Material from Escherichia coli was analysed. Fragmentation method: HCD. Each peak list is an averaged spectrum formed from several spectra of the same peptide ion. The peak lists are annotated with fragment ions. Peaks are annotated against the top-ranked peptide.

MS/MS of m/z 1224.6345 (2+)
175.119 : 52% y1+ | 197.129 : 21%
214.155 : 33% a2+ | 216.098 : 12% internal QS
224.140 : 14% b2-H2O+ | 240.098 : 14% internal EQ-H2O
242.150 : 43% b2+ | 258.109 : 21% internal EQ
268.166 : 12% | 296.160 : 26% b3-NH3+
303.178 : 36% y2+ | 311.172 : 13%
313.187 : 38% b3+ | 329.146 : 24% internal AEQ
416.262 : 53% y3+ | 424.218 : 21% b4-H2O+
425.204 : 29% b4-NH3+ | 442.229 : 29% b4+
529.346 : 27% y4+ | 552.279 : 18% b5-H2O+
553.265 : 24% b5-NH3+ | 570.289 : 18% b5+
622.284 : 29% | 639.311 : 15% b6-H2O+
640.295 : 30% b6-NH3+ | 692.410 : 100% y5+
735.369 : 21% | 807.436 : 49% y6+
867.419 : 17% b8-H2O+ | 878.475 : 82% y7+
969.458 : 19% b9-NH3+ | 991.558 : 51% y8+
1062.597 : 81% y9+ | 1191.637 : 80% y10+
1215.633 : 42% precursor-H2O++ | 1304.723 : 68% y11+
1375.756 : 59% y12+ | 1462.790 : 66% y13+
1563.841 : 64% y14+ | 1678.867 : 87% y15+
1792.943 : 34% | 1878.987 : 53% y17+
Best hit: QLAEQSLDTSALEALADYIIQR
Assignment confidence: 99%
Modifications: none | Theoretical neutral mass: 2447.2544 Da | Intensity explained: 92% | Backbone bonds with an ion: 19 of 21 | From protein: Farnesyl diphosphate synthase (ispA, P22939) | Protein's organism: Escherichia coli | Stretches of unproven order: Q1-L2, S6-L7